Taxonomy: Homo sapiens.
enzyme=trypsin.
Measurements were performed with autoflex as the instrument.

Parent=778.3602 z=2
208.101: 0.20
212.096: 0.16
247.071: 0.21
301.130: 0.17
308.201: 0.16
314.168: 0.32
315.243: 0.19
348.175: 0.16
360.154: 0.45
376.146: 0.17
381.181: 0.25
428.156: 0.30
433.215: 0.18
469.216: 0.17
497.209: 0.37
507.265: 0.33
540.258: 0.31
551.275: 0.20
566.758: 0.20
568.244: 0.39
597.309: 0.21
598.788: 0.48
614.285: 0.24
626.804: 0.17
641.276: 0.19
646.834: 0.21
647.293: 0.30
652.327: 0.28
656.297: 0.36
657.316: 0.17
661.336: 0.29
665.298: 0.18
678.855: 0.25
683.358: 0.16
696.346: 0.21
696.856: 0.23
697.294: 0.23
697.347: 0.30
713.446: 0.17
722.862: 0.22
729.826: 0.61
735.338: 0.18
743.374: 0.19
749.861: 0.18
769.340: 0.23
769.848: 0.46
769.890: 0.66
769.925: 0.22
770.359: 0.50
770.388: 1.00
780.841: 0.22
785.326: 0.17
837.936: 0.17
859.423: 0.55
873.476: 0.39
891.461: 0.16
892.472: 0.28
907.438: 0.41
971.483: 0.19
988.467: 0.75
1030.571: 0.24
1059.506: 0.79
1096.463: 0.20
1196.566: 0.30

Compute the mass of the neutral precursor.
Neutral mass: 1554.706 Da; formula: (m/z − 1.00728) × 2.

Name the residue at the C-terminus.
R, arginine.

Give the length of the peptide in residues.
It has 13 residues.

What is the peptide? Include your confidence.
PFDHAESTYGLYR, probability 0.99

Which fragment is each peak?
360.15 -> b3 | 469.22 -> a4 | 497.21 -> b4 | 568.24 -> b5 | 598.79 -> y10 2+ | 647.29 -> y11-H2O 2+ | 656.30 -> y11 2+ | 697.29 -> b6 | 729.83 -> y12 2+ | 769.34 -> prec-H2O 2+ | 769.85 -> prec-NH3 2+ | 859.42 -> y7 | 988.47 -> y8 | 1059.51 -> y9 | 1196.57 -> y10

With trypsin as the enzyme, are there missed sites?
No missed cleavages.

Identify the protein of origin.
6-phosphogluconolactonase (PGLS, O95336), residues 84 to 96.

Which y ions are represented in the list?
y7, y8, y9, y10, y11 and y12.